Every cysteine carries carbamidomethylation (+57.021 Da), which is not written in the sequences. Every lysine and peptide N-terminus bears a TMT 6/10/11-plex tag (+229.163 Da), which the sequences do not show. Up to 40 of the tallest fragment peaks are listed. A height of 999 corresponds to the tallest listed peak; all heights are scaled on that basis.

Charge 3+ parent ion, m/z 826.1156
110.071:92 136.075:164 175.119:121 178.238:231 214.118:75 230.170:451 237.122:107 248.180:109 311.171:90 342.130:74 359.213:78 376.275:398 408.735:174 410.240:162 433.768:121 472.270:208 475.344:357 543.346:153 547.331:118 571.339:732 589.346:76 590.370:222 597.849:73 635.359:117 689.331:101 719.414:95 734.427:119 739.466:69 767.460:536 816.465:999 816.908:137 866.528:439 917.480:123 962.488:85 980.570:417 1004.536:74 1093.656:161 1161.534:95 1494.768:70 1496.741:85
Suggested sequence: QNVPVVNITYDSTPEDVK [high, 99%]
Elemental formula: C104[13C]8H180N24[15N]2O36
Calculated mass: 2475.3263 Da
Precursor mass error: -0.5 ppm
Share of listed intensity explained: 75%
Protein: SH3 domain-containing protein (EPS8, A0ABI7Z1D7)
Residues: 814-831
Species: Felis catus
Precursor neutral mass: 2475.325 Da
Order not fixed by the main ion series: Q1-N2, P4-V5, T9-D11, S12-T13
Ions assigned:
- 376.275: y1
- 475.344: y2
- 590.370: y3
- 719.414: y4
- 816.465: y5
- 408.735: y5^2
- 1004.536: y7
- 472.270: b2
- 571.339: b3
- 767.460: b5
- 866.528: b6
- 980.570: b7
- 1093.656: b8
- 543.346: a3
- 739.466: a5
- 214.118: int(NV)
- 311.171: int(NVP)
- 342.130: int(PED)
- 410.240: int(NVPV)
- 136.075: imm(Y)
- 230.170: whole tag

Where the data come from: The biological material was derived from Felis catus. Cleavage enzyme: trypsin. MS instrument: Orbitrap Fusion Lumos.